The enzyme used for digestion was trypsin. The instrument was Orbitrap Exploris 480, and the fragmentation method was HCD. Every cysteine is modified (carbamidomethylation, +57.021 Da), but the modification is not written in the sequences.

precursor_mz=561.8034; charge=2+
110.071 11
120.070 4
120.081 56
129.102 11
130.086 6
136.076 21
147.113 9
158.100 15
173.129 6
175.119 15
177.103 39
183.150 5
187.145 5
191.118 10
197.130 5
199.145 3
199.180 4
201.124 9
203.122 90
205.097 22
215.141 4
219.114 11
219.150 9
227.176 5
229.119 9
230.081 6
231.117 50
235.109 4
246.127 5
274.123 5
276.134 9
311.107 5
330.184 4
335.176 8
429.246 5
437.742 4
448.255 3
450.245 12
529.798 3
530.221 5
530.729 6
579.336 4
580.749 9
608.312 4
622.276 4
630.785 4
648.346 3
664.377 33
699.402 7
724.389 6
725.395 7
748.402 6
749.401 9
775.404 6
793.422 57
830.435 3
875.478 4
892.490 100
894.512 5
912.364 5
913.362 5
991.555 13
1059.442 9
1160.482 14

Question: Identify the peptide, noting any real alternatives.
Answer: MVVETLFQR
Match confidence: 99%

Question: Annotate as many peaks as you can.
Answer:
mz,ion
120.081,immonium F
175.119,y1
187.145,int TL-CO
197.130,int TL-H2O
199.145,int VV
201.124,int VE-CO
203.122,a2
215.141,int TL
229.119,int VE
231.117,b2
276.134,int FQ
330.184,b3
437.742,y7-H2O^2
450.245,y3
664.377,y5
775.404,y6-H2O
793.422,y6
892.490,y7
991.555,y8